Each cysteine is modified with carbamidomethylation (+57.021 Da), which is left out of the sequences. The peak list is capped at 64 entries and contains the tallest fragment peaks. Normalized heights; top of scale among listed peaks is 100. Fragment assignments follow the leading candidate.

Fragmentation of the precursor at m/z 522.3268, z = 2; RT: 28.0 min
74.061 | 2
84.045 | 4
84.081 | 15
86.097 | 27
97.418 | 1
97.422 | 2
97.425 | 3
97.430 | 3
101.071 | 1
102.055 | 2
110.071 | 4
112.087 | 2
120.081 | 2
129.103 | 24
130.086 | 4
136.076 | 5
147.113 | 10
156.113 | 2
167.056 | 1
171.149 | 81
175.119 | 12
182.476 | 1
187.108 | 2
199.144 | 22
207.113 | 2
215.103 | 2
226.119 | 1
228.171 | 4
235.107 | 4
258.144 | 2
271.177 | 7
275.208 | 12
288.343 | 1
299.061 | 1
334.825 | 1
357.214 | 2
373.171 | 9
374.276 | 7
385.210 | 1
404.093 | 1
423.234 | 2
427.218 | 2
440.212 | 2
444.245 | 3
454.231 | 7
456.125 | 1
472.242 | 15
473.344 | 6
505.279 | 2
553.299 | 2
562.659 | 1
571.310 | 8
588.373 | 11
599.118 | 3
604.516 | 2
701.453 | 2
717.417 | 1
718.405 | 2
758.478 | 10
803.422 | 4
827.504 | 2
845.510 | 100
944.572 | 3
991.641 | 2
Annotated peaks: y1 at 147.113, y2 at 275.208, y3 at 374.276, y4 at 473.344, y5 at 588.373, y6 at 701.453, y7 at 758.478, y8 at 845.510, y9 at 944.572, b2 at 199.144, b6 at 571.310, y1-H2O at 129.103, y1-NH3 at 130.086, y8-H2O at 827.504, b6-H2O at 553.299, a2 at 171.149, internal VS at 187.108, internal DV at 215.103, internal VK at 228.171, internal SGI at 258.144, internal VSGI at 357.214, internal SGID at 373.171, internal GIDV at 385.210, immonium K-NH3 at 84.081, immonium L/I at 86.097
Likeliest peptide: VVSGIDVVKK 0.99
Modified residues: none; Molecular formula: C47H86N12O14; Precursor mass error: +0.4 ppm; Explained intensity: 76%; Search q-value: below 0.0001; Protein match: Peptidyl-prolyl cis-trans isomerase (Q26565); Observed mass: 1042.639 Da

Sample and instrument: Taxonomy: Schistosoma mansoni. Adult worms perfused from mice at 45 days, fixed in RNAlater, microdissected; sonicated, RapiGest denaturation, reduction/alkylation, trypsin digestion; nano-LC-MS/MS DDA on Q Exactive HF, Orbitrap Fusion (CID/HCD) or Q Exactive (geLC). Sample details: material: esophageal fragment; time: adult, 45 days after mouse infection. The digesting enzyme was trypsin.